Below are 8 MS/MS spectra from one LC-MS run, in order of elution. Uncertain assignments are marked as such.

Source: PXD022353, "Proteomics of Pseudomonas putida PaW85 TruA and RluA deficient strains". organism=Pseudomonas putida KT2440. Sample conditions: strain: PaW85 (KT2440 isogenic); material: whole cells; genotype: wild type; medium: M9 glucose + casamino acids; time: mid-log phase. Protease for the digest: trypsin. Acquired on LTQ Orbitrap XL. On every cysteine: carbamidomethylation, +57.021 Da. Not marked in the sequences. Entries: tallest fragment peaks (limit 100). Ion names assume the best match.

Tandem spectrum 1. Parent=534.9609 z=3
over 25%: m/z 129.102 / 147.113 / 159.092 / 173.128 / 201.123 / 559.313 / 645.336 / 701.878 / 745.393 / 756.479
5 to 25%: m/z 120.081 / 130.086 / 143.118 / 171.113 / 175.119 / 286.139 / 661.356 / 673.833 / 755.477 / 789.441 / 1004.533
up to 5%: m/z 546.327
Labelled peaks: [(147.113, "y1 +K"), (546.327, "y6"), (661.356, "y7 +D"), (789.441, "y8 +K"), (1004.533, "y10 +SQ"), (559.313, "y11^2 +L"), (645.336, "y13^2 +GD"), (701.878, "y14^2 +L"), (745.393, "y15^2 +S"), (201.123, "b2 +LS"), (129.102, "y1-H2O"), (130.086, "y1-NH3"), (173.128, "a2"), (143.118, "LG-CO internal"), (171.113, "LG internal"), (286.139, "LGD internal")]
Sequence: LSLGDLSQKDATGGLK - 99%

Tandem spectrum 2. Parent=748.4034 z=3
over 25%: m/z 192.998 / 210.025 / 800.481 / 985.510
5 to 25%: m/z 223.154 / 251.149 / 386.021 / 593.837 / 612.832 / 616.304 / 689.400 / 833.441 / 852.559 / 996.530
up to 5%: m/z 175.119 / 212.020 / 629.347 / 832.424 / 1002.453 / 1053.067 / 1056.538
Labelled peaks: [(985.510, "y8"), (1056.538, "y9 +A"), (996.530, "y18^2"), (1053.067, "y19^2 +I"), (251.149, "b2 +HI"), (593.837, "b11^2"), (629.347, "b12^2 +A"), (223.154, "a2")]
Sequence: HIDVSLALSLHAPNDELRNK picked at isotope +1 - 60%

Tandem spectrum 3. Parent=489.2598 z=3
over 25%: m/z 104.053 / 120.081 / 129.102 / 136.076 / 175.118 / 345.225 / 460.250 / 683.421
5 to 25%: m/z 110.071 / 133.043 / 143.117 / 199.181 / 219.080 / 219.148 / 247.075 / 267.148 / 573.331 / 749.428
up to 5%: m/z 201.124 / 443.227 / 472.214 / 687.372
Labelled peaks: [(175.118, "y1 +R"), (345.225, "y3 +GL"), (460.250, "y4 +N(deam)"), (573.331, "y5 +I"), (687.372, "y6 +N"), (443.227, "y4-NH3"), (104.053, "imm(M)"), (120.081, "imm(F)"), (133.043, "imm(C(cam))")]
Sequence: MKIVCFNIN(deam)GLR - 90%

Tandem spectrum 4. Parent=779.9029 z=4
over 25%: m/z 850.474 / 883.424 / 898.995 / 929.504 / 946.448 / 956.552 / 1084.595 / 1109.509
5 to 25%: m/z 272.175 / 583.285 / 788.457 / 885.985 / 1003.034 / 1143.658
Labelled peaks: [(788.457, "y7"), (956.552, "y9 +PA"), (1084.595, "y10 +Q"), (850.474, "y16^2"), (885.985, "y17^2 +A"), (929.504, "y18^2 +S"), (1003.034, "y19^2 +F"), (946.448, "b9"), (1109.509, "b10 +Y")]
Sequence: TPGYLIDGEYFSASDLATKQPATAEALKR picked at isotope +3 - 90%

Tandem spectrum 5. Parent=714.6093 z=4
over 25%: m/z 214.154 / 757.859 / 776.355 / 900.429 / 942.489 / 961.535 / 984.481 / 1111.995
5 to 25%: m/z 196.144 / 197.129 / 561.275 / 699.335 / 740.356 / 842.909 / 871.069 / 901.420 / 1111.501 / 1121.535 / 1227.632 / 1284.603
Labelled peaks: [(984.481, "y9"), (1121.535, "y10 +H"), (561.275, "y10^2"), (1284.603, "y11 +Y"), (757.859, "y13^2 +MV"), (842.909, "y15^2 +GL"), (900.429, "y16^2 +D"), (942.489, "b8"), (1227.632, "b11 +IDG"), (197.129, "b2-H2O")]
Sequence: LTVREVEDIDGLMVYHGLDGQNQPR picked at isotope +1 - 90%

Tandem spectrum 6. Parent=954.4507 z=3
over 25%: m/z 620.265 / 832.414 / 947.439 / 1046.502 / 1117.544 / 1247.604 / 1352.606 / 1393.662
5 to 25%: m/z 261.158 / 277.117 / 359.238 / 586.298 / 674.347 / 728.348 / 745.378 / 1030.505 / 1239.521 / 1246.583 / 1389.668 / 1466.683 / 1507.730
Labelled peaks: [(359.238, "y3 +AIR"), (674.347, "y6 +EAD"), (745.378, "y7 +A"), (832.414, "y8 +S"), (947.439, "y9 +D"), (1046.502, "y10 +V"), (1117.544, "y11 +A"), (1246.583, "y12 +E"), (1393.662, "y13 +F"), (1239.521, "b11"), (620.265, "b11^2"), (1352.606, "b12 +I"), (728.348, "y7-NH3"), (261.158, "LF internal"), (277.117, "FE internal")]
Sequence: EQTLHTDQDNGILFEAVDSAEADAIR picked at isotope +3 - 90%

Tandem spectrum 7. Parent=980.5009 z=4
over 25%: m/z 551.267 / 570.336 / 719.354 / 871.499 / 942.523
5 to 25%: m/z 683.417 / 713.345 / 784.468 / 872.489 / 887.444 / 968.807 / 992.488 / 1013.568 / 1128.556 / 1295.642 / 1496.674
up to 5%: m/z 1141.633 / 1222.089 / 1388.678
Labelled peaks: [(570.336, "y6"), (683.417, "y7 +L"), (784.468, "y8 +T"), (871.499, "y9 +S"), (942.523, "y10 +A"), (1013.568, "y11 +A"), (1141.633, "y12 +Q"), (1128.556, "b20^2")]
Sequence: AKALEAFAEHFKDNPLVMDQWFSVQAASTLPGGLAR picked at isotope +3 - 40%; AKALEAFAEHFKDN(deam)PLVMDQWFSVQAASTLPGGLAR picked at isotope +2 - 15%

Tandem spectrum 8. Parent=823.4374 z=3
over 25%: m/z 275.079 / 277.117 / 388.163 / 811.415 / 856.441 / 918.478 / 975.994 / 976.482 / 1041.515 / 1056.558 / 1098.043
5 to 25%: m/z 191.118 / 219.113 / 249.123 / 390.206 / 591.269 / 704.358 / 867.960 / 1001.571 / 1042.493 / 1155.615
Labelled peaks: [(856.441, "y8"), (1056.558, "y10 +SL"), (1155.615, "y11 +V"), (277.117, "b2 +FE"), (390.206, "b3 +L"), (249.123, "a2")]
Sequence: FELALEDGPLQVVSLPGVFSHGR picked at isotope +1 - 60%